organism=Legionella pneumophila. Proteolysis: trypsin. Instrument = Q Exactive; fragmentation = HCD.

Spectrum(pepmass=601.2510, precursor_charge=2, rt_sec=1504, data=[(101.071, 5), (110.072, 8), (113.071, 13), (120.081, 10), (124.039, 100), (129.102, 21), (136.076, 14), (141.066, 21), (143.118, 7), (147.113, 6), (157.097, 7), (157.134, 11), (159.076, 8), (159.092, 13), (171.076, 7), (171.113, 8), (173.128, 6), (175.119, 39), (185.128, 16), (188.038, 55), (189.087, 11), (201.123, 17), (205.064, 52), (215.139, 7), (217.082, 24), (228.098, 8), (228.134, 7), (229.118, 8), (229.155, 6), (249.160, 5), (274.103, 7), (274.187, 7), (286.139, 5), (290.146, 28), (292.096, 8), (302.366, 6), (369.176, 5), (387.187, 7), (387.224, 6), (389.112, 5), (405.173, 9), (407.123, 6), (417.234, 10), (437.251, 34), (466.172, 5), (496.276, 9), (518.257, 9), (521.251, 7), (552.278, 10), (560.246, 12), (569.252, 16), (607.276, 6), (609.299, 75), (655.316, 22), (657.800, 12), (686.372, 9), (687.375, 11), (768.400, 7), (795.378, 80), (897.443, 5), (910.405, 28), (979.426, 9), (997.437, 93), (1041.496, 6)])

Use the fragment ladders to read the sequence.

For the precursor at m/z 601.2510 in charge state 2+, the neutral mass is 1200.487 Da.

The y ladder begins at 19.018 (water plus a proton) and is read from the C-terminus:
y1 175.119: +156.101 = R
y2 274.187: +99.068 = V
y3 437.251: +163.064 = Y
y4 552.278: +115.027 = D
y5 609.299: +57.021 = G
y6 795.378: +186.079 = W
y7 910.405: +115.027 = D
y8 997.437: +87.032 = S
Remaining mass between the last y ion and MH+: 204.06 = a gap (could be G + M(+15.99), in either order)

Beginning at a proton (1.007), read the b ions from the N-terminus:
b2 205.064: +204.057 = a gap (could be G + M(+15.99), in either order)
b3 292.096: +87.032 = S
b4 407.123: +115.027 = D

The steps fix (204.057 Da)SDWGDYVR, where a mass stands for residues that they leave open.

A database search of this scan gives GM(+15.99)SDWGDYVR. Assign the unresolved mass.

GM(+15.99) weighs 204.057, for the gap of 204.057.
Peptide mass: 1200.487 Da (calculated).

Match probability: 99%
Interpreted peaks: 175.119 is y1+; 274.187 is y2+; 437.251 is y3+; 552.278 is y4+; 609.299 is y5+; 795.378 is y6+; 910.405 is y7+; 997.437 is y8+; 205.064 is b2+; 292.096 is b3+; 407.123 is b4+; 979.426 is y8-H2O+; 141.066 is b2-CH4SO+; 228.098 is b3-CH4SO+; 389.112 is b4-H2O+; 569.252 is prec-CH4SO++; 136.076 is immonium Y; 159.092 is immonium W